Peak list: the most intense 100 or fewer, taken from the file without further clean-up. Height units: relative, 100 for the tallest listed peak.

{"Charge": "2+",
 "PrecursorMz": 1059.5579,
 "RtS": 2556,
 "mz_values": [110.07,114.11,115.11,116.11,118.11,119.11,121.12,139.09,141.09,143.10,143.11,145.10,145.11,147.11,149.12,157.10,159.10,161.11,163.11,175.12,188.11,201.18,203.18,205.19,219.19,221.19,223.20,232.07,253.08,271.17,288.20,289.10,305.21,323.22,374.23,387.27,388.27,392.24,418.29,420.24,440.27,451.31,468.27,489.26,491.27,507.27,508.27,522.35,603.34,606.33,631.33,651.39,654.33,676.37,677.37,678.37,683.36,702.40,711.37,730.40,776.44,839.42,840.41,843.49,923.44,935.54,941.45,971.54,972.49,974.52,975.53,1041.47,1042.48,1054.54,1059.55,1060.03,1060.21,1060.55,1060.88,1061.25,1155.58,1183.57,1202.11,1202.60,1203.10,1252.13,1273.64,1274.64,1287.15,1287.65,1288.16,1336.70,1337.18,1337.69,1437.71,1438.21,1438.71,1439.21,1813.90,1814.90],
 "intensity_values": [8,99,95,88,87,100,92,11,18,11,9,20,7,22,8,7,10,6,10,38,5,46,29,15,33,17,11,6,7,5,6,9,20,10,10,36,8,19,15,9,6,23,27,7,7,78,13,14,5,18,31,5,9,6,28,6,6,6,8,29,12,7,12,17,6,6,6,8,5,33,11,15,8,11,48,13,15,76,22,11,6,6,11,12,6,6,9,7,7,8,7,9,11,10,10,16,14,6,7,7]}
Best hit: (+304.21)-SDGFETLEGNIEAK(+304.21)
Probability: 0.99
Next best: none
Modified residues: an iTRAQ 8-plex tag on the N-terminus and an iTRAQ 8-plex tag on K14
Precursor error: -4.2 ppm
Matched intensity: 41%
Bond coverage: 10 of 13
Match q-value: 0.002
Measured neutral mass: 2117.101 Da
Matched peaks: reporter = 119.11 | reporter = 114.11 | reporter = 115.11 | reporter = 121.12 | reporter = 116.11 | reporter = 118.11 | b2 = 507.27 | y1 = 451.31 | b1 = 392.24 | y2 = 522.35 | b2 isotope = 508.27 | b5 = 840.41 | b7 = 1054.54 | b4 = 711.37 | b2-H2O = 489.26 | b6 = 941.45 | a8 = 1155.58 | b8 = 1183.57 | y6 = 935.54 | b6-H2O = 923.44 | a4 = 683.36 | y3 = 651.39

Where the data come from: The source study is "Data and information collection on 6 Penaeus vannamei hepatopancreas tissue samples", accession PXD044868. The sample was sourced from Penaeus vannamei. Sample conditions: material: hepatopancreas; treatment: white spot syndrome virus infection; time: 12 h post infection. Digested with trypsin. The spectra were recorded on Q Exactive HF.